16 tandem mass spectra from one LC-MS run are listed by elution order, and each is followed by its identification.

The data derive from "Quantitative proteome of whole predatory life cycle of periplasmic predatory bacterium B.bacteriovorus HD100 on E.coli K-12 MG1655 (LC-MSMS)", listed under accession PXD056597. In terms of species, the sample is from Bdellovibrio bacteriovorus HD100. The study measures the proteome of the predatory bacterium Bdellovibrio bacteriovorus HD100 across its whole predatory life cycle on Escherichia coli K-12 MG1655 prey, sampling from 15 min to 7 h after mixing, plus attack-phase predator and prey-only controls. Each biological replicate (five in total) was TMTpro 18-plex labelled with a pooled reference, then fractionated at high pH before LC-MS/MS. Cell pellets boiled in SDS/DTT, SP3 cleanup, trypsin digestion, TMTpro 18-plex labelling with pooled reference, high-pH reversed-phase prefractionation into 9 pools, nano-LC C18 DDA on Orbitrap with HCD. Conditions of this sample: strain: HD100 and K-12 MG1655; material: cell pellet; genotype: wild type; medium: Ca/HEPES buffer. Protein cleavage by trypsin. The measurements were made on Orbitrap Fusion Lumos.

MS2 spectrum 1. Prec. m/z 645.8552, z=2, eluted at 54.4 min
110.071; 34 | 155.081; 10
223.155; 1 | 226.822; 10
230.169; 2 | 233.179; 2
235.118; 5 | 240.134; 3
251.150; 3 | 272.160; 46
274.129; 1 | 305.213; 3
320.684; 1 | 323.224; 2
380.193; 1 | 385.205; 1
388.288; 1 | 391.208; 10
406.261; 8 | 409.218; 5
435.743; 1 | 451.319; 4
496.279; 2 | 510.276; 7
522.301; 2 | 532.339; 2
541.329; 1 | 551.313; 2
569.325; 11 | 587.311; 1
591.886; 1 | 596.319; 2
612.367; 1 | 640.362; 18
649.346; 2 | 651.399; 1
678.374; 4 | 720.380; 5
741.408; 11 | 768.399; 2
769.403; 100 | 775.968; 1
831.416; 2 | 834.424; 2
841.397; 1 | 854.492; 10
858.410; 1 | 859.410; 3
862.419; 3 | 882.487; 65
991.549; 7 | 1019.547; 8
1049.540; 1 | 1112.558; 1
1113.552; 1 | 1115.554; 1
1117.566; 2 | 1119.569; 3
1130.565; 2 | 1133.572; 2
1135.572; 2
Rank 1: [TMTpro]-TYAEIHPGV, 99%
Monoisotopic mass: 1289.6940 Da
Error: +1.4 ppm
Annotated peaks:
272.160  y3
409.218  y4
522.301  y5
406.261  b1
569.325  b2
640.362  b3
769.403  b4
882.487  b5
1019.547  b6
510.276  b6 2+
587.311  b8 2+
391.208  y4-H2O
551.313  b2-H2O
541.329  a2
612.367  a3
741.408  a4
854.492  a5
991.549  a6
155.081  int PG
223.155  int IH-CO
235.118  int HP
251.150  int IH
380.193  int EIH
110.071  imm. H
305.213  whole tag

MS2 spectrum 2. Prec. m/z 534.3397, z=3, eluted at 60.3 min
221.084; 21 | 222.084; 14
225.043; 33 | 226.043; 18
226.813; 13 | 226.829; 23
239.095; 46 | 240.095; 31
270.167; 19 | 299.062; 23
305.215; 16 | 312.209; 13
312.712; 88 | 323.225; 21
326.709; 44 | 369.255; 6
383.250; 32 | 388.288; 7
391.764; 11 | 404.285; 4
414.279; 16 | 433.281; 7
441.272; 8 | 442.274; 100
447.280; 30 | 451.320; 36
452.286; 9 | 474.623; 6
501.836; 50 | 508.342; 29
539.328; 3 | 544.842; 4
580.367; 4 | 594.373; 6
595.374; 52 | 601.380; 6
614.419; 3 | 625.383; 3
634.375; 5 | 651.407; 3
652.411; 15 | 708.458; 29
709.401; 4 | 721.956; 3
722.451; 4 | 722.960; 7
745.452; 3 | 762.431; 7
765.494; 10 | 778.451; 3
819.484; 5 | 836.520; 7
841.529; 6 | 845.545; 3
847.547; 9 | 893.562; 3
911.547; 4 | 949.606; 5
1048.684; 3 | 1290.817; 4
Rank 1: [TMTpro]-HPLLQLSGK[TMTpro], 99%
Monoisotopic mass: 1599.9958 Da
Error: +0.9 ppm
Annotated peaks:
451.320  y1
508.342  y2
595.374  y3
708.458  y4
836.520  y5
949.606  y6
580.367  y8 2+
442.274  b1
539.328  b2
270.167  b2 2+
652.411  b3
326.709  b3 2+
765.494  b4
383.250  b4 2+
447.280  b5 2+
819.484  y5-NH3
414.279  a1
452.286  int PLLQ
305.215  whole tag

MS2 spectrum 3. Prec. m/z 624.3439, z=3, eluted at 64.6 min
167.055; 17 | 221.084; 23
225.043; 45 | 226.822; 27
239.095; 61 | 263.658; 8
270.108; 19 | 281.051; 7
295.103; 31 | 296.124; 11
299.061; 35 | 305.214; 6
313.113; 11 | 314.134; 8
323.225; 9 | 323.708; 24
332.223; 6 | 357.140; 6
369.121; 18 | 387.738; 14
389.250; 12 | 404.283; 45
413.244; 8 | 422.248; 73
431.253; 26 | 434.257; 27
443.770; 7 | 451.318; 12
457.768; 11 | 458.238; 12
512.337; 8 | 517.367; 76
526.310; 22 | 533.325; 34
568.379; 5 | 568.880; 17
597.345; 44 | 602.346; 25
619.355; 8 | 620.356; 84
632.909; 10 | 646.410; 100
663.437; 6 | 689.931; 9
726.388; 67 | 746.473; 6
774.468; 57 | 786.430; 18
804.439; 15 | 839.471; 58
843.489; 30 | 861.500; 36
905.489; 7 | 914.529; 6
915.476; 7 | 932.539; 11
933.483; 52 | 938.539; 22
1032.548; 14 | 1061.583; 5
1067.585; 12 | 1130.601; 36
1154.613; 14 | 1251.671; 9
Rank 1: [TMTpro]-EVSPSEVLEAHITR, 99%
Monoisotopic mass: 1870.0121 Da
Error: -1.2 ppm
Annotated peaks:
389.250  y3
526.310  y4
263.658  y4 2+
597.345  y5
726.388  y6
839.471  y7
938.539  y8
1067.585  y9
1154.613  y10
1251.671  y11
434.257  b1
533.325  b2
620.356  b3
804.439  b5
933.483  b6
1032.548  b7
602.346  b3-H2O
786.430  b5-H2O
915.476  b6-H2O
905.489  a6
296.124  int PSE-H2O
314.134  int PSE
305.214  whole tag

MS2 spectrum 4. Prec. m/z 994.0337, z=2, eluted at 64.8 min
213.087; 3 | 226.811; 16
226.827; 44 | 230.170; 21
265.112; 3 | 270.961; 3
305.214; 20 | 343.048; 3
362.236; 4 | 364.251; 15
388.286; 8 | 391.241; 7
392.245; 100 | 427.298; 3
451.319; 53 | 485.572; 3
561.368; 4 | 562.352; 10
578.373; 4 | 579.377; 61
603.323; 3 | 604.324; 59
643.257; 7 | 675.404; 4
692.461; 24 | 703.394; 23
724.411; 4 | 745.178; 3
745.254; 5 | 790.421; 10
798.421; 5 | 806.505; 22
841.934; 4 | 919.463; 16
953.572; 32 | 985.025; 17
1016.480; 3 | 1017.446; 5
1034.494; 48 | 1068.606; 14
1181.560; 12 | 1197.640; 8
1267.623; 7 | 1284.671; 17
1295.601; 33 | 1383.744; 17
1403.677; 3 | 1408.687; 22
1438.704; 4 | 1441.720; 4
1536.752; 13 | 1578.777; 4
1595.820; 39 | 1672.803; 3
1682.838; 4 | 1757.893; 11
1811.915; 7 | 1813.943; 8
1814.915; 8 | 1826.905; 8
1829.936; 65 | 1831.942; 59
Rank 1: [TMTpro]-SPDVSEDFNIQK[TMTpro], 99%
Monoisotopic mass: 1986.0555 Da
Error: -1.3 ppm
Annotated peaks:
451.319  y1
579.377  y2
692.461  y3
806.505  y4
953.572  y5
1068.606  y6
1197.640  y7
1284.671  y8
1383.744  y9
1595.820  y11
798.421  y11 2+
392.245  b1
604.324  b3
703.394  b4
790.421  b5
919.463  b6
1034.494  b7
1181.560  b8
1295.601  b9
1408.687  b10
1536.752  b11
561.368  y2-H2O
562.352  y2-NH3
1016.480  b7-H2O
364.251  a1
985.025  prec-H2O 2+
213.087  int PD
643.257  int PDVSED
305.214  whole tag

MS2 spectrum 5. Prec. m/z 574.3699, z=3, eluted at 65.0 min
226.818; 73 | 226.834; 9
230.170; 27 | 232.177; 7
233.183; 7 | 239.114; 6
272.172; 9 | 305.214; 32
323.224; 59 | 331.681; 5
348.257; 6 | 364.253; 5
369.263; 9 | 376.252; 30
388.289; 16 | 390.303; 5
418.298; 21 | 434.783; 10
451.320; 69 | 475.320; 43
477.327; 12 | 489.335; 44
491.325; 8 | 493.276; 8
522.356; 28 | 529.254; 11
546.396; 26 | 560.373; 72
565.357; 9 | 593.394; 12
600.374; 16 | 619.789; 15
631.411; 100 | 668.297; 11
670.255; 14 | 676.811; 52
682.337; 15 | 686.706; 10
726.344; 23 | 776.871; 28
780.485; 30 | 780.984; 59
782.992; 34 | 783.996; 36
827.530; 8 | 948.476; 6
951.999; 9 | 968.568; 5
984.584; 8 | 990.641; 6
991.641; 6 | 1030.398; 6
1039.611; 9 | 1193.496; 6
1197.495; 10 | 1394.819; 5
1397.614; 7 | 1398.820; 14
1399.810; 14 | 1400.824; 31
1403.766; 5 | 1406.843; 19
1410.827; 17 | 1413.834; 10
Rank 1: [TMTpro]-K[TMTpro]MIFAAK[TMTpro], 90%
Monoisotopic mass: 1720.0891 Da
Error: -0.7 ppm
Annotated peaks:
451.320  y1
522.356  y2
593.394  y3
984.584  y6
369.263  b1 2+
434.783  b2 2+
491.325  b3 2+
600.374  b5 2+
305.214  whole tag

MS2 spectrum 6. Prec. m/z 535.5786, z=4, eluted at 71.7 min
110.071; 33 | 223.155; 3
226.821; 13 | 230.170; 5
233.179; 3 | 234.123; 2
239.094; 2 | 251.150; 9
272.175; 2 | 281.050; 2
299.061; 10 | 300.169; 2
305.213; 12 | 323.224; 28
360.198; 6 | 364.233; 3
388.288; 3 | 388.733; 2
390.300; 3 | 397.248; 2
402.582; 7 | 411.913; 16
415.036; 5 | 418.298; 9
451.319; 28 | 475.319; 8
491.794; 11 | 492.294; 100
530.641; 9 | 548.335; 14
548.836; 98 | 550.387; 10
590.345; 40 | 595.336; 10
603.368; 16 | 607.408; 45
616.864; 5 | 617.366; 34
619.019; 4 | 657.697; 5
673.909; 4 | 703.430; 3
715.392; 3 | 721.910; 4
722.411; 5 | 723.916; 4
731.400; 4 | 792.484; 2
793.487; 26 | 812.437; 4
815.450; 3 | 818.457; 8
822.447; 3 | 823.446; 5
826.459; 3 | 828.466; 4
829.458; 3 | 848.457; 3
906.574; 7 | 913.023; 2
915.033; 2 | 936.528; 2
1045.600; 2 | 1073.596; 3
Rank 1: [TMTpro]-MK[TMTpro]DIHLWGVK[TMTpro], 99%
Monoisotopic mass: 2138.2856 Da
Error: -0.1 ppm
Annotated peaks:
451.319  y1
550.387  y2
607.408  y3
793.487  y4
397.248  y4 2+
906.574  y5
492.294  b3 2+
548.836  b4 2+
617.366  b5 2+
411.913  b5 3+
673.909  b6 2+
530.641  b8 3+
388.733  y4-NH3 2+
223.155  int IH-CO
251.150  int IH
272.175  int LW-CO
300.169  int LW
364.233  int IHL
548.335  int K[TMTpro]D
110.071  imm. H
305.213  whole tag

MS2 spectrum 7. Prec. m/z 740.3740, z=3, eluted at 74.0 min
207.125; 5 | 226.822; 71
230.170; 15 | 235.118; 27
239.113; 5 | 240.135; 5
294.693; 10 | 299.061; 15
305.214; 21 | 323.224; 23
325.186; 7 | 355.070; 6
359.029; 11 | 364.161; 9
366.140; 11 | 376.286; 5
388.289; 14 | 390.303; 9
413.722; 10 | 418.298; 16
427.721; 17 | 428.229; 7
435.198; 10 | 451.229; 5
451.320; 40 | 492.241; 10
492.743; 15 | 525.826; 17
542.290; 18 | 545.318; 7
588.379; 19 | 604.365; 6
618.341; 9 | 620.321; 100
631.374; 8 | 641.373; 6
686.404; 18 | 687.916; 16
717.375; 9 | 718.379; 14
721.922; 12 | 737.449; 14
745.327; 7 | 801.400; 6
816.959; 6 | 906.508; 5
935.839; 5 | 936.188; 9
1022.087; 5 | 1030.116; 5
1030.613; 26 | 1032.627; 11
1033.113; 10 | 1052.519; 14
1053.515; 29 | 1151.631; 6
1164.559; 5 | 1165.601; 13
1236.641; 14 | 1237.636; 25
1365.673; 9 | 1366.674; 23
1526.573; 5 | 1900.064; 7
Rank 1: [TMTpro]-AEDPHEAIGSAYEWIAR, 90%
Monoisotopic mass: 2218.0979 Da
Error: +1.0 ppm
Annotated peaks:
545.318  y4
1052.519  y9
1165.601  y10
1236.641  y11
1365.673  y12
620.321  b3
717.375  b4
427.721  b5 2+
492.241  b6 2+
364.161  int PHE
435.198  int PHEA
451.229  int HEAI
305.214  whole tag

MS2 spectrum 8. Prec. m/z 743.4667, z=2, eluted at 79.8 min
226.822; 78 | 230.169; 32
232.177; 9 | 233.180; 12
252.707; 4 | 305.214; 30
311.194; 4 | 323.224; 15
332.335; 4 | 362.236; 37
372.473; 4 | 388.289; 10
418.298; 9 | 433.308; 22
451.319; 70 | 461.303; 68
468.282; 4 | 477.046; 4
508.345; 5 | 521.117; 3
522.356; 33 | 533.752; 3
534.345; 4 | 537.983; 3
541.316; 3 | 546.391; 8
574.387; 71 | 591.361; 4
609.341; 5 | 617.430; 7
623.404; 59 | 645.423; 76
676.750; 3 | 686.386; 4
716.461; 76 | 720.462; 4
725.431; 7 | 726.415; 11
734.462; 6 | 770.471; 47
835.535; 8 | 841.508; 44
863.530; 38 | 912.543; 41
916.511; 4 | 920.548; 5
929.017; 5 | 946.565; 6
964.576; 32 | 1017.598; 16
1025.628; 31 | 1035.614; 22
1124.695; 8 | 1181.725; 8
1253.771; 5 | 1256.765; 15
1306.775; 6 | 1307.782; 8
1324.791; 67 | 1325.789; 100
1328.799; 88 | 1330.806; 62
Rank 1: [TMTpro]-GVLAAFTAK[TMTpro], 99%
Monoisotopic mass: 1484.9212 Da
Error: -1.6 ppm
Annotated peaks:
451.319  y1
522.356  y2
623.404  y3
770.471  y4
841.508  y5
912.543  y6
1025.628  y7
1124.695  y8
362.236  b1
461.303  b2
574.387  b3
645.423  b4
716.461  b5
863.530  b6
964.576  b7
1035.614  b8
946.565  b7-H2O
1017.598  b8-H2O
433.308  a2
546.391  a3
617.430  a4
835.535  a6
734.462  prec-H2O 2+
305.214  whole tag

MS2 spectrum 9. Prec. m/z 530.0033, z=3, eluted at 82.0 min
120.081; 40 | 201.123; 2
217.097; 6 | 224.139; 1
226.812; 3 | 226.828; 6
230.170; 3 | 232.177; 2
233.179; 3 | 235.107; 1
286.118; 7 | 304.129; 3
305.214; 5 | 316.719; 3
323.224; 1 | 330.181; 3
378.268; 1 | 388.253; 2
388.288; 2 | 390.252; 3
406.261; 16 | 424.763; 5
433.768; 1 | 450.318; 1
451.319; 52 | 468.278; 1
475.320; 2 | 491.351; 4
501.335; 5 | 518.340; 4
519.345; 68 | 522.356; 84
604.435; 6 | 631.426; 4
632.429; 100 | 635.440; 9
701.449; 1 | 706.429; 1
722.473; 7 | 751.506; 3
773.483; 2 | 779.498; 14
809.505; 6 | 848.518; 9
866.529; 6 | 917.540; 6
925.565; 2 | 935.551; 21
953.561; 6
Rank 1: [TMTpro]-TIIFSSLAK[TMTpro], 99%
Monoisotopic mass: 1586.9893 Da
Error: -0.8 ppm
Annotated peaks:
451.319  y1
522.356  y2
635.440  y3
722.473  y4
809.505  y5
406.261  b1
519.345  b2
632.429  b3
779.498  b4
866.529  b5
953.561  b6
501.335  b2-H2O
848.518  b5-H2O
935.551  b6-H2O
378.268  a1
491.351  a2
604.435  a3
751.506  a4
925.565  a6
201.123  int SL
217.097  int FS-H2O
235.107  int FS
120.081  imm. F
305.214  whole tag

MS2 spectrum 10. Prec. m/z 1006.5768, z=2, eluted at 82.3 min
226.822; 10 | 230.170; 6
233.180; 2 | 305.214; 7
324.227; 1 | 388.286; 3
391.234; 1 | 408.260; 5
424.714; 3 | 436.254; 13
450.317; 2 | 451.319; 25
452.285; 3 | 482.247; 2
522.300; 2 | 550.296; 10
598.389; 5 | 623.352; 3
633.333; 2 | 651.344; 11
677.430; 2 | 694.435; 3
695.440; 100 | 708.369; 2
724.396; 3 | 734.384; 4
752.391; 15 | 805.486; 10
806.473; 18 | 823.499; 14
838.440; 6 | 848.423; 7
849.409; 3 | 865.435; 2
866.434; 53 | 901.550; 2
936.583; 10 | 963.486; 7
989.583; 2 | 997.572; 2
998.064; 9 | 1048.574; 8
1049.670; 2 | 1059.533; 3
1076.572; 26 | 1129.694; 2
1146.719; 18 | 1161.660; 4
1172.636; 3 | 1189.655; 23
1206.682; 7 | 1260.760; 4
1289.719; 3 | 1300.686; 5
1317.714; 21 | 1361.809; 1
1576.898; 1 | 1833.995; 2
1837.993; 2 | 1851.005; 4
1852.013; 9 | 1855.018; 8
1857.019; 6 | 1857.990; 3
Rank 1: [TMTpro]-MNTTNPLLQPFK[TMTpro], 99%
Monoisotopic mass: 2011.1422 Da
Error: -1.5 ppm
Annotated peaks:
451.319  y1
598.389  y2
695.440  y3
823.499  y4
936.583  y5
1049.670  y6
1146.719  y7
1260.760  y8
1361.809  y9
1576.898  y11
436.254  b1
550.296  b2
651.344  b3
752.391  b4
866.434  b5
963.486  b6
1076.572  b7
1189.655  b8
1317.714  b9
677.430  y3-H2O
805.486  y4-H2O
806.473  y4-NH3
1129.694  y7-NH3
633.333  b3-H2O
734.384  b4-H2O
848.423  b5-H2O
849.409  b5-NH3
1172.636  b8-NH3
1300.686  b9-NH3
408.260  a1
522.300  a2
623.352  a3
724.396  a4
838.440  a5
1048.574  a7
1161.660  a8
1289.719  a9
997.572  prec-H2O 2+
998.064  prec-NH3 2+
324.227  int PLL
452.285  int PLLQ
305.214  whole tag

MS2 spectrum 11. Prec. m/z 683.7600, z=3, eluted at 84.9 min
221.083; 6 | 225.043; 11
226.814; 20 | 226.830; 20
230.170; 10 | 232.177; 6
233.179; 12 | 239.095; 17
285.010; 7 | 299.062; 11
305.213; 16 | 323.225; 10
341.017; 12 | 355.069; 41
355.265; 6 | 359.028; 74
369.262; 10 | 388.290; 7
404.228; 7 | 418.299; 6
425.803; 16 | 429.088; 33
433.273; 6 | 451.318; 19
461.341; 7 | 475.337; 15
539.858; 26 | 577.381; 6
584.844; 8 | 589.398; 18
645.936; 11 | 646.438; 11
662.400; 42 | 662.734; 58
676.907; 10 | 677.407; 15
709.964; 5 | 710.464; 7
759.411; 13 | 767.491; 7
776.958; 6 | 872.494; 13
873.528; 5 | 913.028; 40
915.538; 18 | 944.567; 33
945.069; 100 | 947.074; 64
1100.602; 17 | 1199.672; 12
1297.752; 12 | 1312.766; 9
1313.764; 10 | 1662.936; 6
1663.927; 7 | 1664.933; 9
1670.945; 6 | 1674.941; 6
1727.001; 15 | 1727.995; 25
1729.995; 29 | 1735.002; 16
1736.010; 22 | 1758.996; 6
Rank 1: [TMTpro]-K[TMTpro]LVEVIQNLSAAR, 99%
Monoisotopic mass: 2048.2603 Da
Error: -1.0 ppm
Annotated peaks:
404.228  y4
759.411  y7
872.494  y8
1100.602  y10
1199.672  y11
1312.766  y12
369.262  b1 2+
425.803  b2 2+
475.337  b3 2+
539.858  b4 2+
589.398  b5 2+
645.936  b6 2+
709.964  b7 2+
305.213  whole tag
646.438  b6 2+ isotope
710.464  b7 2+ isotope
1313.764  y12 isotope

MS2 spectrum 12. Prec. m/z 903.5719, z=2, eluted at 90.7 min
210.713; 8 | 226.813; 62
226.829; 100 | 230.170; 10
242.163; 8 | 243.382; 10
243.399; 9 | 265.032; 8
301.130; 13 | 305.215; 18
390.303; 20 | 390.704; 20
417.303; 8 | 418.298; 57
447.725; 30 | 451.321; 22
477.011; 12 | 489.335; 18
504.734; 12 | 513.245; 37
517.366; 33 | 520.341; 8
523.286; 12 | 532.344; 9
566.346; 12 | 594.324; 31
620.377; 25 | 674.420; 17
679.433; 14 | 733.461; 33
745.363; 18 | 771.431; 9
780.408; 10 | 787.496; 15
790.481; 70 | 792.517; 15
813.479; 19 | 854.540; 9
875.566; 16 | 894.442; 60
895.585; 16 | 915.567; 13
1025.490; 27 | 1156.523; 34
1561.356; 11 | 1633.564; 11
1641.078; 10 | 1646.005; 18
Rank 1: [TMTpro]-INAALQVILDK[TMTpro], 99%
Monoisotopic mass: 1805.1272 Da
Error: +1.2 ppm
Annotated peaks:
451.321  y1
566.346  y2
679.433  y3
792.517  y4
418.298  b1
532.344  b2
674.420  b4
787.496  b5
915.567  b6
390.303  a1
305.215  whole tag

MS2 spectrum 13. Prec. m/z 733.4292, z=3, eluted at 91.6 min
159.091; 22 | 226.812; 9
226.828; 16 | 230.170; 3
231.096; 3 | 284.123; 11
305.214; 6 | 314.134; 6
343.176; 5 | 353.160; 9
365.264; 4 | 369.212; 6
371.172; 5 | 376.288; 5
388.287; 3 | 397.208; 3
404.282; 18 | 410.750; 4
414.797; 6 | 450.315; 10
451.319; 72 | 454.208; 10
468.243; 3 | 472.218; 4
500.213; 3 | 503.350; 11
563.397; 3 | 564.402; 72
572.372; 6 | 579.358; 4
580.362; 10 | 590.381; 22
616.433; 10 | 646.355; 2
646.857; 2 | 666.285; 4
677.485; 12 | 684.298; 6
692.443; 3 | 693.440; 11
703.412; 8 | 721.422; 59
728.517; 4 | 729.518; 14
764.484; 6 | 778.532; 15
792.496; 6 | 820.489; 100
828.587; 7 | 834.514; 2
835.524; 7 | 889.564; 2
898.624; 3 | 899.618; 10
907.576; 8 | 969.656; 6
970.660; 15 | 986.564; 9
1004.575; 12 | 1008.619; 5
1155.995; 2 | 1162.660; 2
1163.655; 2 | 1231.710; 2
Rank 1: [TMTpro]-VVSMVPSWTETLLK[TMTpro], 99%
Monoisotopic mass: 2197.2678 Da
Error: -0.9 ppm
Annotated peaks:
451.319  y1
564.402  y2
677.485  y3
778.532  y4
907.576  y5
1008.619  y6
404.282  b1
503.350  b2
590.381  b3
721.422  b4
820.489  b5
1004.575  b7
889.564  y5-H2O
572.372  b3-H2O
703.412  b4-H2O
986.564  b7-H2O
376.288  a1
792.496  a5
231.096  int TE
353.160  int PSW-H2O
371.172  int PSW
472.218  int PSWT
159.091  imm. W
305.214  whole tag

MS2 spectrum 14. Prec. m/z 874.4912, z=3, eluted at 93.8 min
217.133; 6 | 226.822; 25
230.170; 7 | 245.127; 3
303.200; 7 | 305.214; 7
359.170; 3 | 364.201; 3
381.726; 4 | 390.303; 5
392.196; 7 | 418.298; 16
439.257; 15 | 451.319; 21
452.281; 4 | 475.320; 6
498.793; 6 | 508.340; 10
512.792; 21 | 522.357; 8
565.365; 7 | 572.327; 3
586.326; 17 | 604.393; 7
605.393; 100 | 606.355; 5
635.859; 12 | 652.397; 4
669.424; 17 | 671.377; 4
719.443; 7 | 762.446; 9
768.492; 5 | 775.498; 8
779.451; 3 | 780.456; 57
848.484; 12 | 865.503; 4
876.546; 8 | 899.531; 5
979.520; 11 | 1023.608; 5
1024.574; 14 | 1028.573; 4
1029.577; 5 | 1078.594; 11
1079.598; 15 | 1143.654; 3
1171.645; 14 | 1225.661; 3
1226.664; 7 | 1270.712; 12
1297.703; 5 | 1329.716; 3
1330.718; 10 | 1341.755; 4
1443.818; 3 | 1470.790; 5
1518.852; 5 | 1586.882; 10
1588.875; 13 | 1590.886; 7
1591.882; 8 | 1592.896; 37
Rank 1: [TMTpro]-FLSQPFFVAEQFTGLPGK[TMTpro], 99%
Monoisotopic mass: 2620.4550 Da
Error: -1.2 ppm
Annotated peaks:
451.319  y1
508.340  y2
605.393  y3
303.200  y3 2+
775.498  y5
876.546  y6
1023.608  y7
452.281  b1
565.365  b2
652.397  b3
780.456  b4
1024.574  b6
1171.645  b7
1270.712  b8
1341.755  b9
1470.790  b10
762.446  b4-H2O
1143.654  a7
217.133  int PF-CO
245.127  int PF
392.196  int PFF
305.214  whole tag

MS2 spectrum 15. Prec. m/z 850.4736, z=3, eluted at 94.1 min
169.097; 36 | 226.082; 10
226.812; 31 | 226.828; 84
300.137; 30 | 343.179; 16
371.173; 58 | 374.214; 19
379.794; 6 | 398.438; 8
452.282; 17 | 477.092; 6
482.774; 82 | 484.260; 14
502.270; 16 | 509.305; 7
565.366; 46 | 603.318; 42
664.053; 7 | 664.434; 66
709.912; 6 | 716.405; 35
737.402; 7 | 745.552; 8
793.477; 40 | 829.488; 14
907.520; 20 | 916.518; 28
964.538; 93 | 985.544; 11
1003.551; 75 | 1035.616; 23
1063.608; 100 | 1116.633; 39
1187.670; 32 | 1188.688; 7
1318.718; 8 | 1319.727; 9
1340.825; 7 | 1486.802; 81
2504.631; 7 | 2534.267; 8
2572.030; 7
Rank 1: [TMTpro]-FLVENGVPAMAISSLLTQAQR, 99%
Monoisotopic mass: 2548.4008 Da
Error: -0.7 ppm
Annotated peaks:
374.214  y3
502.270  y4
603.318  y5
716.405  y6
829.488  y7
916.518  y8
1003.551  y9
1116.633  y10
1187.670  y11
1318.718  y12
1486.802  y14
452.282  b1
565.366  b2
664.434  b3
793.477  b4
907.520  b5
964.538  b6
1063.608  b7
484.260  y4-H2O
985.544  y9-H2O
1035.616  a7
169.097  int PA
300.137  int PAM
371.173  int PAMA
1319.727  y12 isotope

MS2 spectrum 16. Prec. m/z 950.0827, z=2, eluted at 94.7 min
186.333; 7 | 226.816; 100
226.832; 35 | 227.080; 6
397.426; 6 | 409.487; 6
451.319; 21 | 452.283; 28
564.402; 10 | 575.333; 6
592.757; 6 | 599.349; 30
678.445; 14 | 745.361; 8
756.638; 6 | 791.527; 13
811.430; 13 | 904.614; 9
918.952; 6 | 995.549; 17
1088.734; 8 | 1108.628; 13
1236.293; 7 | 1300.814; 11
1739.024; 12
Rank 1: [TMTpro]-FFPDLALLNIK[TMTpro], 99%
Monoisotopic mass: 1898.1527 Da
Error: -0.9 ppm
Annotated peaks:
451.319  y1
564.402  y2
678.445  y3
791.527  y4
904.614  y5
1088.734  y7
1300.814  y9
452.283  b1
599.349  b2
811.430  b4
995.549  b6
1108.628  b7